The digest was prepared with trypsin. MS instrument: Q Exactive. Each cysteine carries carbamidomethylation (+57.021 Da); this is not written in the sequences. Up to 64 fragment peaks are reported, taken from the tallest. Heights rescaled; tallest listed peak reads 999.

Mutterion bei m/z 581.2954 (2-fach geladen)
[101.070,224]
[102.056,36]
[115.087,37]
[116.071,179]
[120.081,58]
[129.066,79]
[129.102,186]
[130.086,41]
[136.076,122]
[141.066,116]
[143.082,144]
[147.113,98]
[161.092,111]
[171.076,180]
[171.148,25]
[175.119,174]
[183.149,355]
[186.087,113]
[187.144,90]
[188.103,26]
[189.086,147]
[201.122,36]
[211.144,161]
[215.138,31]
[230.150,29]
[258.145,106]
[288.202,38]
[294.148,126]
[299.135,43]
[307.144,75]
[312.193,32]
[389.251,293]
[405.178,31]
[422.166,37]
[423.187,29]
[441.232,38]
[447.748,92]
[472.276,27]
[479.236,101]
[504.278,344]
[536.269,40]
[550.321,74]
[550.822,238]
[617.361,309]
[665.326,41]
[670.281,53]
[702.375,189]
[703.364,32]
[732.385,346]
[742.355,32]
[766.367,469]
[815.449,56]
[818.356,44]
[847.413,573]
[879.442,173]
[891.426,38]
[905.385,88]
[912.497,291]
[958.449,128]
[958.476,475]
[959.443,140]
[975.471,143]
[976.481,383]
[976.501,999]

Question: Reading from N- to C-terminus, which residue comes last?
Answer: Lysine, written K.

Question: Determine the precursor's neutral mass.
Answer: Neutral mass = 2 × (m/z − 1.00728) = 1160.576 Da.

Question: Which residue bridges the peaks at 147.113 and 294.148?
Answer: Here the gap is 147.035, a match for methionine (M) with oxidation with its residue mass of 147.035.

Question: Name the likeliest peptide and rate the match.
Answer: GGAPLTEIEM(ox)K
Match confidence: secure, 99%

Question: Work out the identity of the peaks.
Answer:
102.056 → imm E
129.102 → y1-H2O+
130.086 → y1-NH3+
147.113 → y1+
186.087 → b3+
230.150 → y2-CH4SO+
294.148 → y2+
312.193 → int(PLT)
405.178 → y3-H2O+
423.187 → y3+
441.232 → int(PLTE)
472.276 → y4-CH4SO+
536.269 → y4+
665.326 → y5+
766.367 → y6+
815.449 → y7-CH4SO+
879.442 → y7+
912.497 → y8-CH4SO+
958.476 → y8-H2O+
976.501 → y8+
Another precursor seems to contribute: STQDDLDTLR (2+), giving y1+ 175.119, b2+ 189.086, y2+ 288.202, y3+ 389.251, y4+ 504.278, y5+ 617.361, y6+ 732.385, y7+ 847.413, y8+ 975.471